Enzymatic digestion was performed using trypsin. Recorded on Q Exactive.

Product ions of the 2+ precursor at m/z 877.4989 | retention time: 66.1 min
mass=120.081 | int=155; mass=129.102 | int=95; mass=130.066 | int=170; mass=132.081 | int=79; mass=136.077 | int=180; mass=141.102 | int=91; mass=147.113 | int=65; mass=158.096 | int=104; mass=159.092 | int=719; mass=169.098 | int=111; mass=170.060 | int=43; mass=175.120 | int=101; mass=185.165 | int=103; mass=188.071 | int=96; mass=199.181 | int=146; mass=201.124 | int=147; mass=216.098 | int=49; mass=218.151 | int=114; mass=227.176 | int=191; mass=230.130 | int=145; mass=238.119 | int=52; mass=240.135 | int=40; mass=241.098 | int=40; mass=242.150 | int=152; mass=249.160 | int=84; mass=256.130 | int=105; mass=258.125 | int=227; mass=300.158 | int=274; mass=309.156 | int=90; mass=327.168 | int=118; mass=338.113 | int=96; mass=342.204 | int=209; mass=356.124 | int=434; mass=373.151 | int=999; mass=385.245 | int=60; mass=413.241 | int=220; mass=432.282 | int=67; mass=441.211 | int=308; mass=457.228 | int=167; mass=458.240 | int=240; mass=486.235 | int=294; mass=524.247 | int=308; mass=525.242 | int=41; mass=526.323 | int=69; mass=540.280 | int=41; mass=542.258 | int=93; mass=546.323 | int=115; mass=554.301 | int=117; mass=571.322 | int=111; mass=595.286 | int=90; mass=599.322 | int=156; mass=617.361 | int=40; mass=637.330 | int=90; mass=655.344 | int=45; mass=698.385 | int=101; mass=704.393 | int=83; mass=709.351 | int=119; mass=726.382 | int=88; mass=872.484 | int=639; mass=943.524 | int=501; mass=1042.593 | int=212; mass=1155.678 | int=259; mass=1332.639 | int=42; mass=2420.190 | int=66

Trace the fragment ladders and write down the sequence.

The neutral mass calculated from the precursor m/z 877.4989 and charge 2+ is 1752.983 Da.

The y series goes from the C-terminus, and its starting value is water plus a proton (19.018):
y1 147.113: +128.095 = K
y2 218.151: +71.038 = A
y4 432.282: +214.131 = a gap consistent with L/I + T
y5 546.323: +114.041 = N
y6 617.361: +71.038 = A
y7 704.393: +87.032 = S
y9 872.484: +168.091 = a gap consistent with A + P
y10 943.524: +71.040 = A
y11 1042.593: +99.069 = V
y12 1155.678: +113.085 = L/I
Remaining mass between the last y ion and MH+: 598.31 = a gap, left open

b ladder as read from the N-terminus, with a proton (1.007) as the base:
b2 258.125: +257.118 = a gap consistent with A + W, or E + K, or E + Q
b3 373.151: +115.026 = D
b4 486.235: +113.084 = L/I
b5 599.322: +113.087 = L/I

Putting the steps together: {257.118}DLLLVA{168.091}SAN{214.131}AK. This is not a full sequence. Each L may be isoleucine.

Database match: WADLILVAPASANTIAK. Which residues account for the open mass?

Gap 257.118 -> WA (257.116)
Gap 168.091 -> PA (168.090)
Gap 214.131 -> TI (214.132)
Peptide mass: 1752.977 Da (calculated).

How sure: 99%
Assigned peaks:
- y1-H2O, 129.102
- int. AP-CO, 141.102
- y1, 147.113
- immonium W, 159.092
- int. AP, 169.098
- int. LI-CO, 199.181
- y2-NH3, 201.124
- int. NT, 216.098
- y2, 218.151
- int. LI, 227.176
- a2, 230.130
- int. PAS-H2O, 238.119
- int. APA, 240.135
- int. PAS, 256.130
- b2, 258.125
- int. ADL, 300.158
- int. APAS, 327.168
- int. DLI, 342.204
- b3, 373.151
- int. ADLI, 413.241
- y4, 432.282
- int. PASAN, 441.211
- a4, 458.240
- b4, 486.235
- int. PASANT, 542.258
- y5, 546.323
- a5, 571.322
- b5, 599.322
- y6, 617.361
- y7, 704.393
- y9, 872.484
- y10, 943.524
- y11, 1042.593
- y12, 1155.678